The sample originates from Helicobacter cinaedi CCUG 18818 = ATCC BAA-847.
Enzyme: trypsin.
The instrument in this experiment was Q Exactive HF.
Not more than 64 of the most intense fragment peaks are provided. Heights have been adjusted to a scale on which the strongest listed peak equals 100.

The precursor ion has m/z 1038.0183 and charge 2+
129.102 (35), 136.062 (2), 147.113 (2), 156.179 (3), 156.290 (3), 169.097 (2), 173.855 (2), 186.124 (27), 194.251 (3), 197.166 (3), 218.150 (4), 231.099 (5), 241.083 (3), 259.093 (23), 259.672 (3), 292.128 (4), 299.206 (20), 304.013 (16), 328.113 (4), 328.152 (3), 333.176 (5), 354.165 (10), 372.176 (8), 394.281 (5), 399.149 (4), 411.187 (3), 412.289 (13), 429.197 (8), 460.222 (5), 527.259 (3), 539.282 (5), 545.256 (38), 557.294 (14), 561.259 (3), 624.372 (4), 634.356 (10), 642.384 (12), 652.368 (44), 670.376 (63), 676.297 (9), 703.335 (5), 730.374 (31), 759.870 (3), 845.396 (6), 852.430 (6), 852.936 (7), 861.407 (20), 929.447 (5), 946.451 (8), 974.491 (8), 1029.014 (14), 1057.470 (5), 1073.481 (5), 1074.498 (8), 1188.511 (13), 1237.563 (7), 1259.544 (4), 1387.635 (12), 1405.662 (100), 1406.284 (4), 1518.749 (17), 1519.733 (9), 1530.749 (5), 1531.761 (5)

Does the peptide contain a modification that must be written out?
None to report.

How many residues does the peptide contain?
19 residues.

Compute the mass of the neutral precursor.
2074.022 Da, i.e. (m/z − 1.00728) × 2.

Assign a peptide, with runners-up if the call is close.
- EELGKLPAYQTDGKPDDAK - firm, 99%

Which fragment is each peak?
129.102 y1-H2O | 147.113 y1 | 169.097 internal PA | 186.124 internal GK | 218.150 y2 | 231.099 a2 | 241.083 b2-H2O | 259.093 b2 | 292.128 internal YQ | 299.206 internal LGK | 328.113 internal PDD | 333.176 y3 | 354.165 b3-H2O | 372.176 b3 | 399.149 internal PDDA | 411.187 b4-H2O | 412.289 internal LGKL | 429.197 b4 | 460.222 internal PAYQ | 539.282 b5-H2O | 545.256 y5 | 557.294 b5 | 642.384 a6 | 652.368 b6-H2O | 670.376 b6 | 676.297 internal PAYQTD | 703.335 y13²⁺ | 730.374 y7 | 759.870 y14²⁺ | 845.396 y8 | 852.430 y16²⁺ | 852.936 y16²⁺ iso1 | 929.447 b17²⁺ | 946.451 y9 | 1029.014 prec-H2O²⁺ | 1057.470 y10-NH3 | 1074.498 y10 | 1237.563 y11 | 1387.635 y13-H2O | 1405.662 y13 | 1518.749 y14

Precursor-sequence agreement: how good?
Taking 1038.0182 as the calculated m/z, the error equals +0.1 ppm.

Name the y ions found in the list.
y1, y2, y3, y5, y7, y8, y9, y10, y11, y13, y14 and y16.